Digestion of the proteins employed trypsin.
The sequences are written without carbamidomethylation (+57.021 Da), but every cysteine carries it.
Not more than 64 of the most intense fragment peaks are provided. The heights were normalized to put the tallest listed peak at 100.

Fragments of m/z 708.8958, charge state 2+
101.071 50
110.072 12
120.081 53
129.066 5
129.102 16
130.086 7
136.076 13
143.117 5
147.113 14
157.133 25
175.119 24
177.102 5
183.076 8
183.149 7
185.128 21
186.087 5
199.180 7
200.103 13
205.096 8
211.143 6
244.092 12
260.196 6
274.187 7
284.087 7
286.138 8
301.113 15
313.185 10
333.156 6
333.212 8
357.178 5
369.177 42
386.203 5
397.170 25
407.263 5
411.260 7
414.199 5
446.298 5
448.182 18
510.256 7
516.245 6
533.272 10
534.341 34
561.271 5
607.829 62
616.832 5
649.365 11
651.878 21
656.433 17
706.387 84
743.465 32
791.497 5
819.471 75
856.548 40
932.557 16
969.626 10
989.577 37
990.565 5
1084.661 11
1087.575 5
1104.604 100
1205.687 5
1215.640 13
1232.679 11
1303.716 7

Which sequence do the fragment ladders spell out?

The precursor sits at m/z 708.8958 with charge 2+, so the neutral mass is 1415.777 Da.

y series from the C-terminal end, starting value H2O + H+ (19.018):
y1 175.119: +156.101 = R
y2 274.187: +99.068 = V
y4 534.341: +260.154 = a gap that could be F + L/I
y5 649.365: +115.024 = D
y6 706.387: +57.022 = G
y7 819.471: +113.084 = L/I
y8 932.557: +113.086 = L/I
y9 989.577: +57.020 = G
y10 1104.604: +115.027 = maybe D
Gap from the last y ion to MH+: 312.18 = a stretch that the mass alone does not identify

b series, read from the N-terminus, beginning at a proton (1.007):
b2 185.128: +184.121 = a gap that could be A + L/I
b3 313.185: +128.057 = Q

What the steps support is <gap 184.121>Q<gap 115.027>GLLGD<gap 260.154>VR; they leave the rest open. L is written for L/I.

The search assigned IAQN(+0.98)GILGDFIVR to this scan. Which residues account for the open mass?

184.121: IA, 184.121 by calculation
115.027: N(+0.98), 115.027 by calculation
260.154: FI, 260.152 by calculation
The peptide's calculated mass is 1415.777 Da.

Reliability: confident
Peak annotations:
y10: 1104.60
y6: 706.39
y7: 819.47
y11-H2O++: 607.83
immonium F: 120.08
immonium Q: 101.07
y9: 989.58
y4: 534.34
a2: 157.13
y1: 175.12
b2: 185.13
y8: 932.56
int(QN(+0.98)G): 301.11
int(AQ): 200.10
y11-NH3: 1215.64
int(QN(+0.98)): 244.09
y5: 649.37
b3: 313.19
int(N(+0.98)GI): 286.14
y2: 274.19
y10-NH3: 1087.58
y11++: 616.83
int(QN(+0.98)GI): 414.20